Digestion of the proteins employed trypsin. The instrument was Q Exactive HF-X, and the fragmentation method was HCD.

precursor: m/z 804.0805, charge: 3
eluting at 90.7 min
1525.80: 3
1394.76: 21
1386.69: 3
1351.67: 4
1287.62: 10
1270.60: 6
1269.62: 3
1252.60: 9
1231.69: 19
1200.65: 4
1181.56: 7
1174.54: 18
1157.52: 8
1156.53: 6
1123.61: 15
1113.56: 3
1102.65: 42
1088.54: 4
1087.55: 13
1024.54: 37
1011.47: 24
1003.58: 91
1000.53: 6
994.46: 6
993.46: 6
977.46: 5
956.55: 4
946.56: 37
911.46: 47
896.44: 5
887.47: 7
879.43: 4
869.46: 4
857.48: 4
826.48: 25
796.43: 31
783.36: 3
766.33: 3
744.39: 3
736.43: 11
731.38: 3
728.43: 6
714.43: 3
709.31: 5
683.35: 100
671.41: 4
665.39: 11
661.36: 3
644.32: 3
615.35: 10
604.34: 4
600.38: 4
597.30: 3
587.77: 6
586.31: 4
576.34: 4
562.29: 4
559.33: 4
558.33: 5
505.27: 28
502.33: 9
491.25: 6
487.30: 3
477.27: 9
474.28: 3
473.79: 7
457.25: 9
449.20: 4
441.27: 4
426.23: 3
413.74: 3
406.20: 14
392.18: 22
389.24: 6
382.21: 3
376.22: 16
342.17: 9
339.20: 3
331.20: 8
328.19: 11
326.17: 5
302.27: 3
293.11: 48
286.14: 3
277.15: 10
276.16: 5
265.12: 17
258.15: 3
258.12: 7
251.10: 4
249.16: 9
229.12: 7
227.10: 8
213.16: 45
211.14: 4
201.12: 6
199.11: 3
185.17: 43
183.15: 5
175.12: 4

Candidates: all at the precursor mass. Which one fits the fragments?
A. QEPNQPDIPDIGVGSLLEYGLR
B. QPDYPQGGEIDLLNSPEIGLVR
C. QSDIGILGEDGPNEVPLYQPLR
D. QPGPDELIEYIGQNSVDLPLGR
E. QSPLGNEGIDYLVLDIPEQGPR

E, peptide QSPLGNEGIDYLVLDIPEQGPR.

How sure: 0.99
Fragment matches: y1 at 175.12 | y4 at 457.25 | y6 at 683.35 | y6^2+ at 342.17 | y7 at 796.43 | y8 at 911.46 | y9 at 1024.54 | y10 at 1123.61 | b4 at 426.23 | b6 at 597.30 | b8 at 783.36 | b9 at 896.44 | b10 at 1011.47 | b11 at 1174.54 | b12 at 1287.62 | b13 at 1386.69 | b7-NH3 at 709.31 | b8-NH3 at 766.33 | b9-NH3 at 879.43 | b10-H2O at 993.46 | b11-H2O at 1156.53 | b12-H2O at 1269.62 | b12-NH3 at 1270.60 | int. GID at 286.14 | int. DIP at 326.17 | int. VLD at 328.19 | int. PLGN at 382.21 | int. IDY at 392.18 | int. LVLD at 441.27 | int. GIDY at 449.20 | int. DYLV at 491.25 | b10-H2O iso1 at 994.46
Probable co-eluting peptide: VLYEVGPIAYLIEK/2 at m/z 803.96, with b2 at 213.16 | y2 at 276.16 | b3 at 376.22 | y3 at 389.24 | b4 at 505.27 | b5 at 604.34 | b6 at 661.36 | y5 at 665.39 | y6 at 736.43 | y8 at 946.56 | y9 at 1003.58 | y10 at 1102.65 | y11 at 1231.69 | y12 at 1394.76